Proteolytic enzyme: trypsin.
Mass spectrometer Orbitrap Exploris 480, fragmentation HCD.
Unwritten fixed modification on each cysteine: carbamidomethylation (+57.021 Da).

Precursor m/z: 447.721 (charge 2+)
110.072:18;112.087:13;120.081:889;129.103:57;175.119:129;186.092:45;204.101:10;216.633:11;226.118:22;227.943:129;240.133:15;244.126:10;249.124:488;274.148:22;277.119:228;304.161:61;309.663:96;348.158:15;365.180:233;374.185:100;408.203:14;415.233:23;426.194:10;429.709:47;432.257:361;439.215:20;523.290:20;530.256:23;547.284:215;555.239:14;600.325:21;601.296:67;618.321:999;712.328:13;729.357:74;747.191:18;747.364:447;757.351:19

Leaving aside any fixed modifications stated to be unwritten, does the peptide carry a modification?
No reportable modification.

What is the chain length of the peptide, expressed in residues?
The peptide has 7 residues.

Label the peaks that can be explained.
112.087 Imm-R-NH3, 120.081 Imm-F, 175.119 y1+, 249.124 a2+, 274.148 y4++, 277.119 b2+, 304.161 y2+, 309.663 y5++, 348.158 b3+, 365.180 y6-H2O++, 374.185 y6++, 415.233 y3-NH3+, 432.257 y3+, 530.256 y4-NH3+, 547.284 y4+, 601.296 y5-NH3+, 618.321 y5+, 729.357 y6-H2O+, 747.364 y6+

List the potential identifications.
FEADKER
Posterior probability: 0.99
Alternatives: none